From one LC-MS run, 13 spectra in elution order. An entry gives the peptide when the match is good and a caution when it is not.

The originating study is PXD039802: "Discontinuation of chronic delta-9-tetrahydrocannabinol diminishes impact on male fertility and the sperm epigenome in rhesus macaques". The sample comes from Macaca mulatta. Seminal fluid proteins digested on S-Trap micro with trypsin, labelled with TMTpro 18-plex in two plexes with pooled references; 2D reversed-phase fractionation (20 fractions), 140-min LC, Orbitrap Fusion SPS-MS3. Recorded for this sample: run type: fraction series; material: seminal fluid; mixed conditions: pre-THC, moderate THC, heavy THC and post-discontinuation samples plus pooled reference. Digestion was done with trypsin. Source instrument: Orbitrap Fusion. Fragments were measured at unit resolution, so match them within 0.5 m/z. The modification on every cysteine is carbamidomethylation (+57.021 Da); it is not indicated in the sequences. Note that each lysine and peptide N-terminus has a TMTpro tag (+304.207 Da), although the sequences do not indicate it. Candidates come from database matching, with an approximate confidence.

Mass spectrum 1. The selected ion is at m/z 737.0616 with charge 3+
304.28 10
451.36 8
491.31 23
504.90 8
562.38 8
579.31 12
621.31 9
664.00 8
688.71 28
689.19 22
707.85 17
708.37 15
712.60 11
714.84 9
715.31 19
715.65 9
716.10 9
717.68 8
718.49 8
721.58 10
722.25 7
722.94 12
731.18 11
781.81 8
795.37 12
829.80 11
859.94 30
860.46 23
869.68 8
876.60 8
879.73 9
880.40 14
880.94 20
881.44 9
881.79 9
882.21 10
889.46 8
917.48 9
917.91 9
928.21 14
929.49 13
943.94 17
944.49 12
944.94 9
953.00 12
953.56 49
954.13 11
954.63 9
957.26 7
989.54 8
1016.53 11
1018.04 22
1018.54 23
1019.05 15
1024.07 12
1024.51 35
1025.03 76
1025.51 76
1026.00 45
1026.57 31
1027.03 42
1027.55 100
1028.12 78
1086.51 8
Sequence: AN[Deamidated]KISYQSSSTEER
Reliability: 0.98
PTMs: deamidation on N2
Chemical formula: C81[13C]14H155N21[15N]4O34
Share of listed intensity explained: 19%
Backbone bonds with an ion: 9 of 13
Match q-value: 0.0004
Precursor neutral mass: 2208.163 Da
Residues the ladder does not order: K3-S5, Y6-Q7, S10-T11
Ion assignments: 304.28 = y2, 491.31 = b2, 562.38 = b5++, 621.31 = y5, 707.85 = b7++, 708.37 = y6, 731.18 = precursor-H2O+++, 795.37 = y7, 859.94 = y12++, 889.46 = b11++, 917.48 = y13++, 953.56 = b12++, 1018.04 = b13++, 1086.51 = y9

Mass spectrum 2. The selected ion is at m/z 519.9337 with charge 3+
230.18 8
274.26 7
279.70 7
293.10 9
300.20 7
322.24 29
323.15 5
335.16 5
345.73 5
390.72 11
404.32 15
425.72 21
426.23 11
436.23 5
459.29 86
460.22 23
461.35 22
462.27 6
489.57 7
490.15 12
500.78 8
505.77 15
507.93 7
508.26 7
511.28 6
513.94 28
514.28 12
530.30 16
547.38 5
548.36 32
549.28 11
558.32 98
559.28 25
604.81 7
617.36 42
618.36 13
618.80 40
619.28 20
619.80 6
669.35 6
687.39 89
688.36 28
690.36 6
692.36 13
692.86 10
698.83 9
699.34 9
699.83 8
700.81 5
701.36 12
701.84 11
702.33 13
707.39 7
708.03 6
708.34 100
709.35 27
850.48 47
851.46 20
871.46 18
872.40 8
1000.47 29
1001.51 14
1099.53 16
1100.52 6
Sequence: VGSCYEVHFR
Reliability: 0.99
PTMs: only the fixed ones
Chemical formula: C63[13C]7H105N17[15N]2O19S
Share of listed intensity explained: 73%
Backbone bonds with an ion: 8 of 9
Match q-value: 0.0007
Precursor neutral mass: 1556.779 Da
Residues the ladder does not order: G2-S3
Ion assignments: 230.18 = y3++ or y5+++, 279.70 = y4++, 322.24 = y2, 335.16 = y5-H2O++, 404.32 = b1, 425.72 = y6++, 436.23 = b5++, 459.29 = y3, 460.22 = y3 iso1, 500.78 = b6++, 505.77 = y7++, 513.94 = precursor-H2O+++, 530.30 = b3-H2O, 548.36 = b3, 558.32 = y4, 559.28 = y4 iso1, 618.80 = b8++, 669.35 = y5-H2O, 687.39 = y5, 688.36 = y5 iso1, 690.36 = b4-H2O, 692.36 = b9++, 708.34 = b4, 709.35 = b4 iso1, 850.48 = y6, 851.46 = y6 iso1, 871.46 = b5, 872.40 = b5 iso1, 1000.47 = b6, 1001.51 = b6 iso1, 1099.53 = b7, 1100.52 = b7 iso1

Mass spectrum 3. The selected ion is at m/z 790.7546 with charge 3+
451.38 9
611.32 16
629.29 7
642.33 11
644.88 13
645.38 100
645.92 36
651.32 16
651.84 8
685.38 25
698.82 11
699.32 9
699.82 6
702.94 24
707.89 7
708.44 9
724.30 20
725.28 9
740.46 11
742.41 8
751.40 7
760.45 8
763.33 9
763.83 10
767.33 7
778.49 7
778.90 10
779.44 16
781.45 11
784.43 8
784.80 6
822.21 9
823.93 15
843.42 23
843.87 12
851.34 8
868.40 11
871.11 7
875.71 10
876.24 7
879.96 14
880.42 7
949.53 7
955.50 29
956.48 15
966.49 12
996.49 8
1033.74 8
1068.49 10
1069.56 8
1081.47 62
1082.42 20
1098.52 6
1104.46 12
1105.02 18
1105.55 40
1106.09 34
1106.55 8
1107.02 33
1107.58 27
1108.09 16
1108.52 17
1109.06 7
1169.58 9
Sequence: EVTFPANHTISQECK with an M+1 precursor
Reliability: 0.99
PTMs: only the fixed ones
Chemical formula: C91[13C]14H167N23[15N]4O32S
Share of listed intensity explained: 21%
Backbone bonds with an ion: 9 of 14
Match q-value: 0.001
Organism: Macaca mulatta
Precursor neutral mass: 2369.242 Da (M+1 peak)
Residues the ladder does not order: E1-F4, P5-A6, N7-H8
Ion assignments: 451.38 = y1, 611.32 = y2, 651.32 = b9++, 707.89 = b10++, 740.46 = y3, 751.40 = b11++, 763.33 = b4-H2O, 781.45 = b4, 784.43 = precursor-H2O+++, 868.40 = y4 or y12++, 871.11 = b13-H2O++, 879.96 = b13++, 949.53 = b6, 955.50 = y5, 956.48 = y5 iso1, 1068.49 = y6, 1069.56 = y6 iso1, 1169.58 = y7

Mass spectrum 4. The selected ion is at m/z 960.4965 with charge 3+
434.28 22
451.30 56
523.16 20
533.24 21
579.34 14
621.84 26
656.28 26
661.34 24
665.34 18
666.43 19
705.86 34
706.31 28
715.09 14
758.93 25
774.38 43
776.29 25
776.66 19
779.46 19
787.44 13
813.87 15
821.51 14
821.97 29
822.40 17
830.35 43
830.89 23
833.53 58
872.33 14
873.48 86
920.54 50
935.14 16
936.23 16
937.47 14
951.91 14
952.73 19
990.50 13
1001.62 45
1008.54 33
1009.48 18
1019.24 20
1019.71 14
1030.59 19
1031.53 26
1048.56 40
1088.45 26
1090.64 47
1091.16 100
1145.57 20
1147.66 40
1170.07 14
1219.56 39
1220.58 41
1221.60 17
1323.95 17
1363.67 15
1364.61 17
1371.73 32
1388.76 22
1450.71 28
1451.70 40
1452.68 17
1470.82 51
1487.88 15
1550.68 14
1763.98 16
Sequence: EVVFTQPHSVSGSPGQTVTISCTR with an M+1 precursor
Reliability: 0.70
Not ruled out: EVVFTQPHSVSGSPGQ[Deamidated]TVTISCTR, probability 0.10
The extra dalton could be deamidation or an isotope peak.
Precursor neutral mass: 2878.468 Da (M+1 peak)
Ion assignments, taking the likeliest candidate: 434.28 = b1, 523.16 = y4, 533.24 = b2, 621.84 = b8++, 665.34 = b9++, 715.09 = b10++, 779.46 = b4, 821.51 = b13-H2O++, 830.35 = b13++, 936.23 = y18++, 990.50 = b6-H2O, 1008.54 = b6, 1009.48 = b6 iso1, 1219.56 = y11, 1363.67 = y13, 1450.71 = y14, 1487.88 = a11

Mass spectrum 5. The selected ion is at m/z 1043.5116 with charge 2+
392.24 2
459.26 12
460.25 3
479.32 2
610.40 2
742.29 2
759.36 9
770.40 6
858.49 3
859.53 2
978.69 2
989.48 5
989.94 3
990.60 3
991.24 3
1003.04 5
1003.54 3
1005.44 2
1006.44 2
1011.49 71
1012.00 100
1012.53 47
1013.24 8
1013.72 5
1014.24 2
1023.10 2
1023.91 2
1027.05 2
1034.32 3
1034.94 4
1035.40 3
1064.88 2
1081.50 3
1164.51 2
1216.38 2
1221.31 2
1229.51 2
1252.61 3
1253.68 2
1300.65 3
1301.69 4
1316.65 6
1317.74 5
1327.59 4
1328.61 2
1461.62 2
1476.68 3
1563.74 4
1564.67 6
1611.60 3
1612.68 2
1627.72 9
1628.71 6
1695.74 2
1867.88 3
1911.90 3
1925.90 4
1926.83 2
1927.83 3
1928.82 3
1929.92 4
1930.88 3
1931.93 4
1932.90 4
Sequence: SSMCPTIM[Oxidation]VGQDGQVR
Reliability: 0.90
PTMs: oxidation on M8
Chemical formula: C78[13C]7H145N23[15N]2O29S3
Share of listed intensity explained: 19%
Backbone bonds with an ion: 9 of 15
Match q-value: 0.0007
Precursor neutral mass: 2085.009 Da
Residues the ladder does not order: P5-I7, G10-D12, G13-V15
Ion assignments: 392.24 = b1, 459.26 = y4, 460.25 = y4 iso1, 479.32 = b2, 759.36 = y7, 770.40 = b4, 858.49 = y8, 1005.44 = y9, 1081.50 = b7, 1316.65 = y12, 1317.74 = y12 iso1, 1327.59 = b9, 1328.61 = b9 iso1, 1476.68 = y13, 1627.72 = b12, 1628.71 = b12 iso1, 1911.90 = b15

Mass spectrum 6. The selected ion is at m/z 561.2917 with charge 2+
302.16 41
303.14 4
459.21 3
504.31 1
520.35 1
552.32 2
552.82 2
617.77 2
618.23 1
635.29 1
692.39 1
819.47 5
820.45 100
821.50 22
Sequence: AQMGQPW
Reliability: 0.98
PTMs: only the fixed ones
Chemical formula: C44[13C]7H77N11[15N]2O13S
Share of listed intensity explained: 88%
Backbone bonds with an ion: 3 of 6
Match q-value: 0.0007
Precursor neutral mass: 1120.569 Da
Residues the ladder does not order: A1-Q2, M3-G4, P6-W7
Ion assignments: 302.16 = y2, 504.31 = b2, 692.39 = b4, 820.45 = b5, 821.50 = b5 iso1

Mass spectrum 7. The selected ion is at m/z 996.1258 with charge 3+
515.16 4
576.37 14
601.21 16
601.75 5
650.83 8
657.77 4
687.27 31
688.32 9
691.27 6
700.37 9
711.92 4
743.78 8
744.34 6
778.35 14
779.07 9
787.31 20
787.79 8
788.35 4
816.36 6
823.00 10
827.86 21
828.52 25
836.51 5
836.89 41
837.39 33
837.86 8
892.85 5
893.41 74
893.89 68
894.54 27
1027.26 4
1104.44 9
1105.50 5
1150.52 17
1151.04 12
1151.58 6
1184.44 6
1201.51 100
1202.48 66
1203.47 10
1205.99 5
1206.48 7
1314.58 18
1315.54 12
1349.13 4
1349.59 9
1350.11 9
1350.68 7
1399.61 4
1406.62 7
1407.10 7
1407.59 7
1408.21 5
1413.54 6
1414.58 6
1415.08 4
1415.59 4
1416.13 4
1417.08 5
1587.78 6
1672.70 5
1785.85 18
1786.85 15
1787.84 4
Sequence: RDPCGCYSVSSVLPGCAEPWNN[Deamidated]R
Reliability: 0.50
Not ruled out: RDPCGCYSVSSVLPGCAEPWN[Deamidated]NR, probability 0.45
Same sequence; the site is what is uncertain.
Precursor neutral mass: 2985.356 Da
Ion assignments, taking the likeliest candidate: 576.37 = b2, 601.21 = y10++, 650.83 = b8++, 657.77 = y11++, 687.27 = y5, 688.32 = y5 iso1, 700.37 = b9++, 743.78 = b10++, 778.35 = b11-H2O++, 787.31 = b11++, 827.86 = b12-H2O++, 836.89 = b12++, 893.41 = b13++, 1104.44 = y9, 1105.50 = y9 iso1, 1150.52 = b18++, 1184.44 = y10-NH3, 1201.51 = y10, 1202.48 = y10 iso1, 1206.48 = y21++, 1314.58 = y11, 1315.54 = y11 iso1, 1349.59 = b21++, 1399.61 = b9, 1406.62 = b22++, 1413.54 = y12, 1414.58 = y12 iso1, 1587.78 = y14, 1672.70 = b12, 1785.85 = b13, 1786.85 = b13 iso1

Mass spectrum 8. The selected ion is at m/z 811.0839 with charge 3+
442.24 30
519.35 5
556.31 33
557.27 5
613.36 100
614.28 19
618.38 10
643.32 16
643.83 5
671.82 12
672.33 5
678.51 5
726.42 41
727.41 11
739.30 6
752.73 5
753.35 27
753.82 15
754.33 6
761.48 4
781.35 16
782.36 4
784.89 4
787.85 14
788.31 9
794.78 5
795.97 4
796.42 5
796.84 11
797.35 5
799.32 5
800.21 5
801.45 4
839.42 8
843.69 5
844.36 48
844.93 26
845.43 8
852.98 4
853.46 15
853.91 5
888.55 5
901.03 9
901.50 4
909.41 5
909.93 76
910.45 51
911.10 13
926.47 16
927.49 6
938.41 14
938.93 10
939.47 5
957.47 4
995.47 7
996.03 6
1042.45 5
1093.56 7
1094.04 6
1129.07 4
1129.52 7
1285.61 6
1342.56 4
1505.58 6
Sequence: N[Deamidated]VVYTCNEGYSLIGNPVAR
Reliability: 0.98
PTMs: deamidation on N1
Chemical formula: C100[13C]7H168N26[15N]2O34S
Share of listed intensity explained: 69%
Backbone bonds with an ion: 14 of 18
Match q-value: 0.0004
Precursor neutral mass: 2430.230 Da
Residues the ladder does not order: N1-V2, T5-C6, N7-E8, P16-V17
Ion assignments: 442.24 = y4, 519.35 = b2, 556.31 = y5, 557.27 = y5 iso1, 613.36 = y6, 614.28 = y6 iso1, 618.38 = b3, 643.32 = b8++, 671.82 = b9++, 726.42 = y7, 727.41 = y7 iso1, 753.35 = b10++, 781.35 = b4, 782.36 = b4 iso1, 787.85 = b11-H2O++, 796.84 = b11++, 839.42 = y8, 844.36 = b12-H2O++, 853.46 = b12++, 901.03 = b13-H2O++, 909.93 = b13++, 926.47 = y9, 927.49 = y9 iso1, 938.41 = b14++, 995.47 = b15++, 1042.45 = b6, 1093.56 = b17++, 1129.07 = b18++, 1285.61 = b8, 1342.56 = b9, 1505.58 = b10

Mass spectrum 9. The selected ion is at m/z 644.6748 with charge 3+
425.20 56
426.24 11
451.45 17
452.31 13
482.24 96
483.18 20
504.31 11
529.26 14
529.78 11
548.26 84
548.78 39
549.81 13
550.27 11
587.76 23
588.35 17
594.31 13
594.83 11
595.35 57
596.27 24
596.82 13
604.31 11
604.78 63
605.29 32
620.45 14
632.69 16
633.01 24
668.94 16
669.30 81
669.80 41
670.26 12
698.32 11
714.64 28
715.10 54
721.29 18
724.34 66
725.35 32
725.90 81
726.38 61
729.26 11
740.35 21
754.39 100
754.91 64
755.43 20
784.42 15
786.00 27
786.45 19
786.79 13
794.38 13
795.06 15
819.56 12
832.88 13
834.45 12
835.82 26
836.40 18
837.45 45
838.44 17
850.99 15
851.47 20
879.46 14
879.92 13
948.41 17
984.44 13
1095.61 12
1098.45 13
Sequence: Q[Deamidated]GETLNFLEIGYSR
Reliability: 0.98
PTMs: deamidation on Q1
Chemical formula: C80[13C]7H135N19[15N]2O28
Share of listed intensity explained: 52%
Backbone bonds with an ion: 8 of 13
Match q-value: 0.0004
Organism: Macaca mulatta
Precursor neutral mass: 1931.003 Da
Residues the ladder does not order: Q1-L5, Y12-S13
Ion assignments: 425.20 = y3, 426.24 = y3 iso1, 482.24 = y4, 483.18 = y4 iso1, 548.26 = b7++, 550.27 = y9++, 595.35 = y5, 596.27 = y5 iso1, 604.78 = b8++, 669.30 = b9++, 721.29 = b4 or y12++, 724.34 = y6, 725.35 = y6 iso1, 725.90 = b10++, 754.39 = b11++, 834.45 = b5, 837.45 = y7, 838.44 = y7 iso1, 879.46 = b13++, 948.41 = b6, 984.44 = y8, 1095.61 = b7

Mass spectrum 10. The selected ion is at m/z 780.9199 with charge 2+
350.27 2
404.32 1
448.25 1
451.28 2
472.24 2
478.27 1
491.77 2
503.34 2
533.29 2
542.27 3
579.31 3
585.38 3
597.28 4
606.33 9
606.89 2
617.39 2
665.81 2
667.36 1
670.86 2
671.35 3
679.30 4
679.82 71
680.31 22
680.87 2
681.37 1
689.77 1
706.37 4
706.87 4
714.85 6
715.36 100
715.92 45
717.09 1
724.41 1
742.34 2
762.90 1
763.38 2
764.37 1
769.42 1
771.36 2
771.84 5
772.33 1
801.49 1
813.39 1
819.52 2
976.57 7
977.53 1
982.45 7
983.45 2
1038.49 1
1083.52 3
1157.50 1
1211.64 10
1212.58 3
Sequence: VVNSDYTQFAL
Reliability: 0.90
PTMs: only the fixed ones
Chemical formula: C65[13C]7H110N14[15N]2O22
Share of listed intensity explained: 10%
Backbone bonds with an ion: 4 of 10
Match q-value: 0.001
Precursor neutral mass: 1559.825 Da
Residues the ladder does not order: V1-D5, F9-L11
Ion assignments: 350.27 = y3, 579.31 = y5, 771.84 = precursor-H2O++, 819.52 = b5, 982.45 = b6, 983.45 = b6 iso1, 1083.52 = b7, 1211.64 = b8, 1212.58 = b8 iso1

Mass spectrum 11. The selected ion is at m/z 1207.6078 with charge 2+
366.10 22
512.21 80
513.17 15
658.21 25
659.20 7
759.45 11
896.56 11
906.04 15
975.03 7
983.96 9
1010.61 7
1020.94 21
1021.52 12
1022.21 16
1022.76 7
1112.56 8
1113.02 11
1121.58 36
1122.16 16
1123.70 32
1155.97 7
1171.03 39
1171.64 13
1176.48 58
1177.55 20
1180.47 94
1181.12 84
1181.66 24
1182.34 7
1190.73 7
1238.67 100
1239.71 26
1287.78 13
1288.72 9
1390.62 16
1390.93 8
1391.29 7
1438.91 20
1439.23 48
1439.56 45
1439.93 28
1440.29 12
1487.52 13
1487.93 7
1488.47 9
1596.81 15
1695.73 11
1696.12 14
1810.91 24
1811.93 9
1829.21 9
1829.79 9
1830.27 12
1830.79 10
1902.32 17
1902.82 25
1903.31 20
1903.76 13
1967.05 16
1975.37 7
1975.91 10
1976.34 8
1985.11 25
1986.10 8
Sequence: VELLHNIDPNFVDSSPCPG
Reliability: 0.99
PTMs: only the fixed ones
Chemical formula: C100[13C]7H165N25[15N]2O34S
Share of listed intensity explained: 31%
Backbone bonds with an ion: 9 of 18
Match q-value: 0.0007
Precursor neutral mass: 2413.201 Da
Residues the ladder does not order: V1-L4, P9-F11, V12-D13, P16-C17, P18-G19
Ion assignments: 759.45 = b4, 896.56 = b5, 906.04 = b13++, 1010.61 = b6, 1121.58 = b17++, 1123.70 = b7, 1176.48 = y11, 1177.55 = y11 iso1, 1238.67 = b8, 1239.71 = b8 iso1, 1596.81 = b11, 1810.91 = b13, 1811.93 = b13 iso1, 1967.05 = b15-H2O, 1985.11 = b15, 1986.10 = b15 iso1

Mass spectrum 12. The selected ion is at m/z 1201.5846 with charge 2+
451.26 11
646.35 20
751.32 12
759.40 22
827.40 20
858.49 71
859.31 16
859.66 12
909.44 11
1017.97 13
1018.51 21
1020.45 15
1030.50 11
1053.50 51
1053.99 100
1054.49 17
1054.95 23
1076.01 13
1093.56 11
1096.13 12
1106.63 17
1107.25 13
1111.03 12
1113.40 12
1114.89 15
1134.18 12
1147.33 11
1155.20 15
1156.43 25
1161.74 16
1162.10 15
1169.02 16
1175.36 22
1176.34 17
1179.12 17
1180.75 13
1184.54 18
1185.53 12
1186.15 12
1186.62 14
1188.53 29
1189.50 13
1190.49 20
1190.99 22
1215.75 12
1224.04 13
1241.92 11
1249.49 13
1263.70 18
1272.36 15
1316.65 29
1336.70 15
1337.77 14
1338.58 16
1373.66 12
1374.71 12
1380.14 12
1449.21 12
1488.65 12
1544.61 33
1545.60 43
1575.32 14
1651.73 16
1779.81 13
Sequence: GQGVLVGNWTGDYQDGTAPY
Reliability: 0.99
PTMs: only the fixed ones
Chemical formula: C101[13C]7H157N25[15N]2O35
Share of listed intensity explained: 24%
Backbone bonds with an ion: 10 of 19
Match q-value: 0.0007
Precursor neutral mass: 2401.155 Da
Residues the ladder does not order: G1-V4, G7-W9, D15-G16, T17-Y20
Ion assignments: 451.26 = y4, 646.35 = b4, 751.32 = y7, 759.40 = b5, 858.49 = b6, 859.31 = b6 iso1, 1215.75 = b9, 1316.65 = b10, 1373.66 = b11, 1374.71 = b11 iso1, 1488.65 = b12, 1544.61 = y14, 1651.73 = b13, 1779.81 = b14

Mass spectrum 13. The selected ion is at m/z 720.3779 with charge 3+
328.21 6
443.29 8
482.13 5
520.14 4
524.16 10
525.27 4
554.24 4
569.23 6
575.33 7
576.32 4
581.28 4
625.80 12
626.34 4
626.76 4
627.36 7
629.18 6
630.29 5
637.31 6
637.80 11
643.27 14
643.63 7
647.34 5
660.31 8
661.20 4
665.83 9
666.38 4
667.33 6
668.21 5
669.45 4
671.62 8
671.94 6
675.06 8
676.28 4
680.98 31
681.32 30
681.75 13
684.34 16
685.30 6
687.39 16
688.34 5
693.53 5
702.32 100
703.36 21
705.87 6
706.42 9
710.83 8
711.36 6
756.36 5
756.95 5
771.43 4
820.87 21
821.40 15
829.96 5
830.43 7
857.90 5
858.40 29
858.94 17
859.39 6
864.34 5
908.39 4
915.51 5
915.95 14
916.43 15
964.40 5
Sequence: YNLAIEELCTFGDPIV with an M+1 precursor
Reliability: 0.90
PTMs: only the fixed ones
Chemical formula: C92[13C]7H153N19[15N]2O30S
Share of listed intensity explained: 16%
Backbone bonds with an ion: 4 of 15
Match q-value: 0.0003
Organism: Macaca mulatta
Precursor neutral mass: 2158.112 Da (M+1 peak)
Residues the ladder does not order: Y1-L8, C9-T10, F11-G12, P14-V16
Ion assignments: 328.21 = y3, 443.29 = y4, 625.80 = b8++, 647.34 = y6, 820.87 = b11-H2O++, 858.40 = b12++, 908.39 = y8, 916.43 = b13++